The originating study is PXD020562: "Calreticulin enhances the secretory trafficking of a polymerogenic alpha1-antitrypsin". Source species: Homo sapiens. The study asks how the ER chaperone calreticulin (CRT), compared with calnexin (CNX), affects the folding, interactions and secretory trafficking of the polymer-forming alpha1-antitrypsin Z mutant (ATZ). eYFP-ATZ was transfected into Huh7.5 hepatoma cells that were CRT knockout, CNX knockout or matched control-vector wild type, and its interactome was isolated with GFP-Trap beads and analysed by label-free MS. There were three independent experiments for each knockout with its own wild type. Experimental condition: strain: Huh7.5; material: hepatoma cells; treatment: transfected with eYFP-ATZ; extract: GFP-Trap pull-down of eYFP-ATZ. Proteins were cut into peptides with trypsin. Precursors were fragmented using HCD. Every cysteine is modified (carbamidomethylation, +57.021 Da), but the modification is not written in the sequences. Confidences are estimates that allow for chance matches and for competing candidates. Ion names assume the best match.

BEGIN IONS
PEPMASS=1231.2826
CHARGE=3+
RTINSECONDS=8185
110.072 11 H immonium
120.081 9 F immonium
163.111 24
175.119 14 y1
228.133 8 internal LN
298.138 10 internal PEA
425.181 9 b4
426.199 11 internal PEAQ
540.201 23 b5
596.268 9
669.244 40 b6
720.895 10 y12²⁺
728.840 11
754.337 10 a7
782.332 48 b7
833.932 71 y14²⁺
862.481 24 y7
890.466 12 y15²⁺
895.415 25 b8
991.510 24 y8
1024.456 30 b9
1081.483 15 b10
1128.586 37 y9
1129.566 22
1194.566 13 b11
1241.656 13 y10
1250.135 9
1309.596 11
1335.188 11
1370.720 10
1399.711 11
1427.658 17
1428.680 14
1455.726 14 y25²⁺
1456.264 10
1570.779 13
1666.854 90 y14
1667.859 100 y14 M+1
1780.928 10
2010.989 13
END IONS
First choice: ADTHDEILEGLNFNLTEIPEAQIHEGFQELLR, very strong, 99%
Protein: Alpha-1-antitrypsin (SERPINA1, P01009)
Residues: 94-125
Organism: Homo sapiens
Residues the ladder does not order: A1-H4, N12-E17, P19-E20, A21-Q22, G26-L31